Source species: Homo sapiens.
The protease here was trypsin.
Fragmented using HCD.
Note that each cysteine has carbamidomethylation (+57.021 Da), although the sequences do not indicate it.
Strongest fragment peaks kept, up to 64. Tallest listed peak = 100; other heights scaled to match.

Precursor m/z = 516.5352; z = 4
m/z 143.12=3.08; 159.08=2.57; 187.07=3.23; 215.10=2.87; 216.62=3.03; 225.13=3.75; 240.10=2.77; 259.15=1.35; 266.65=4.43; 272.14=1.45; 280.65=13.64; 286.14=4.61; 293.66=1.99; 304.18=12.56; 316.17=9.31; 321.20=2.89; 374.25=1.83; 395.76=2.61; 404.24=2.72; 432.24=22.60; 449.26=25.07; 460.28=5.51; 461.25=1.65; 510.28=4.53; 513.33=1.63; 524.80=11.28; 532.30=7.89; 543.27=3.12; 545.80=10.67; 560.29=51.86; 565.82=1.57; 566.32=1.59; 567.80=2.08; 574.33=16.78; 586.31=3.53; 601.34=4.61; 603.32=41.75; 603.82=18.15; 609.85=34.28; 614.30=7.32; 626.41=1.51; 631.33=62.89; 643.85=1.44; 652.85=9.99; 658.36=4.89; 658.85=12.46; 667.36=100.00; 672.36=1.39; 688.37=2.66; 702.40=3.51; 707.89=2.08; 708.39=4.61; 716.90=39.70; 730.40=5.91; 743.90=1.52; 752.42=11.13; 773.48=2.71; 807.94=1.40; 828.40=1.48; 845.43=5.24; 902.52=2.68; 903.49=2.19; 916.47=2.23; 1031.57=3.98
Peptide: RFQQAVDAVEEFLRRAK - 99%
Modifications: none; Molecular formula: C91H147N29O26; Calculated monoisotopic mass: 2062.1072 Da; Precursor mass error: +2.2 ppm; Protein match: Cytokine-like nuclear factor N-PAC (GLYR1, Q49A26); Position in protein: 78-94; Organism: Homo sapiens; Order not shown by the fragments: R1-F2, F12-R14, R15-K17
Peak annotations: 159.08 internal-DA-CO | 187.07 internal-DA | 215.10 internal-VD | 216.62 b3++ | 272.14 b4-NH3++ | 280.65 b4++ | 286.14 internal-AVD | 304.18 b2 | 316.17 b5++ | 374.25 y3 | 395.76 y6++ | 404.24 a3 | 432.24 b3 | 460.28 y7++ | 513.33 y4-NH3 | 524.80 y8++ | 532.30 a4 | 543.27 b4-NH3 | 560.29 b4 | 565.82 y9-NH3++ | 566.32 y9-NH3++ isotope | 574.33 y9++ | 601.34 y10-NH3++ | 609.85 y10++ | 614.30 b5-NH3 | 626.41 y5-NH3 | 631.33 b5 | 658.36 y11-H2O++ | 658.85 y11-NH3++ | 667.36 y11++ | 688.37 parent+++ | 702.40 a6 | 707.89 y12-H2O++ | 708.39 y12-NH3++ | 716.90 y12++ | 730.40 b6 | 743.90 y13-NH3++ | 752.42 y13++ | 773.48 y6-NH3 | 807.94 y14-NH3++ | 828.40 b7-NH3 | 845.43 b7 | 902.52 y7-NH3 | 916.47 b8 | 1031.57 y8-NH3